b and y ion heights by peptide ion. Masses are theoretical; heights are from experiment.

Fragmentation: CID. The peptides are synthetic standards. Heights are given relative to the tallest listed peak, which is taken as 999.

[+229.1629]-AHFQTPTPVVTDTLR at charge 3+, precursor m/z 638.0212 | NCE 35
288.203 10 y2
293.171 20 b3++
301.207 80 b1
357.200 480 b4++
389.251 120 y3
407.724 549 b5++
438.266 350 b2
450.761 699 y8++
456.250 30 b6++
501.285 50 y9++
504.278 50 y4
506.774 470 b7++
549.811 539 y10++
555.301 20 b8++
585.335 260 b3
600.335 330 y11++
604.835 190 b9++
605.325 400 y5
654.369 80 b10++
664.364 30 y12++
704.394 350 y6
713.393 310 b4
737.899 30 y13++
762.406 90 b12++
803.462 100 y7
806.428 20 y14++
812.930 50 b13++
814.441 869 b5
869.472 70 b14++
900.515 999 y8
1001.563 100 y9
1012.541 240 b7
1098.615 500 y10
1199.663 100 y11

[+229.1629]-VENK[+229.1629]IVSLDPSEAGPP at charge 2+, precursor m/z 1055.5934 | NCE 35
458.281 10 b2
557.257 30 y6
654.309 220 y7
671.429 60 b8++
728.942 999 b9++
769.336 40 y8
769.935 20 y13++
777.469 10 b10++
820.985 50 b11++
885.506 380 b12++
921.025 500 b13++
929.582 40 b4
949.535 849 b14++
969.452 50 y10
998.062 200 b15++
1042.666 30 b5
1141.734 150 b6
1228.767 30 b7
1341.851 80 b8
1456.878 529 b9
1652.906 10 y14
1770.005 10 b12
1841.042 10 b13
1898.063 60 b14

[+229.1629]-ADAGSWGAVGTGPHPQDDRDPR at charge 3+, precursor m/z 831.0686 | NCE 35
272.172 210 y2
387.199 30 y3
416.234 40 b2
487.271 20 b3
543.300 30 y4
544.293 30 b4
568.266 10 y9++
616.792 20 y10++
631.325 30 b5
645.303 20 y11++
658.327 50 y5
695.827 60 y12++
724.337 50 y13++
747.370 30 b14++
773.354 40 y6
773.871 50 y14++
795.897 420 b15++
809.390 250 y15++
817.404 60 b6
837.901 20 y16++
874.426 20 b7
901.412 10 y7
917.440 70 b17++
945.463 20 b8
974.953 40 b18++
998.465 20 y8
1038.486 50 y20++
1044.531 40 b9
1053.004 10 b19++
1095.999 10 y21++
1101.553 110 b10
1110.517 999 b20++
1135.524 10 y9
1159.043 40 b21++
1202.600 10 b11
1493.733 20 b14
1833.872 20 b17

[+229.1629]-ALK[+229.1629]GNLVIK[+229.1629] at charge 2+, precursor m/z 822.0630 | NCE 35
301.207 130 b1
376.276 889 y1
414.291 160 b2
414.789 10 b4++
471.810 90 b5++
489.360 599 y2
528.352 190 b6++
577.887 320 b7++
588.428 310 y3
615.421 270 y7++
634.429 390 b8++
671.963 360 y8++
701.512 180 y4
771.549 719 b3
815.555 90 y5
828.571 70 b4
872.577 669 y6
942.614 240 b5
1055.698 400 b6
1154.766 919 b7
1229.835 280 y7
1267.850 999 b8
1342.919 170 y8